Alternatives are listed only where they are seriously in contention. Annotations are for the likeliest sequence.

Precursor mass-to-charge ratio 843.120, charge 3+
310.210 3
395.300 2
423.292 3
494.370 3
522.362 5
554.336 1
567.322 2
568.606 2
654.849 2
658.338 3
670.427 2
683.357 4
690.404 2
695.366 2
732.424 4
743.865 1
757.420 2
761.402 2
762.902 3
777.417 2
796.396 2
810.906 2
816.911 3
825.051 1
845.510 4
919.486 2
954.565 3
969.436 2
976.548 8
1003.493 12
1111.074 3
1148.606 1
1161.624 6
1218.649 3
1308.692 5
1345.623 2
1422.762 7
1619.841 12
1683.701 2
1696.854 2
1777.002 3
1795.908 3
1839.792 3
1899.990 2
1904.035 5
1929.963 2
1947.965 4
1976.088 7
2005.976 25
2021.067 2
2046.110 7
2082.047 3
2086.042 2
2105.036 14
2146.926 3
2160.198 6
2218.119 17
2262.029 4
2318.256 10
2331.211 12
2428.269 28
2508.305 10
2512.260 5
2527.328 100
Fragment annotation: 732.424 [y7] | 845.510 [y8] | 976.548 [y9] | 816.911 [y14(2+)] | 2005.976 [y18] | 1003.493 [y18(2+)] | 2105.036 [y19] | 2218.119 [y20] | 2331.211 [y21] | 2428.269 [y22] | 310.210 [b3] | 423.292 [b4] | 522.362 [b5] | 1161.624 [b11] | 1308.692 [b12] | 654.849 [b12(2+)] | 683.357 [b13(2+)] | 1795.908 [b16] | 2082.047 [b19] | 395.300 [a4] | 494.370 [a5] | 2527.328 [p]
Sequences that fit:
  VPILVGTTNHEFGWMLSQALVSK (confidence 99%)
Modifications: none
Formula: C116H183N29O32S
Theoretical neutral mass: 2526.3305 Da
Matched intensity: 65%
Bonds covered: 13 of 22
Observed mass: 2526.338 Da
Order not shown by the fragments: G6-N9, H10-E11, S17-A19, L20-K23

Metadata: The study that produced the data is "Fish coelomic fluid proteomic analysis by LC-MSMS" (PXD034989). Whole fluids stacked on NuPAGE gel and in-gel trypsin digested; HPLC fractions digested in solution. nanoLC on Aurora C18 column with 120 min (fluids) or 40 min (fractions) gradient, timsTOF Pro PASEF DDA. Digestion protease: trypsin. Instrument used: timsTOF Pro.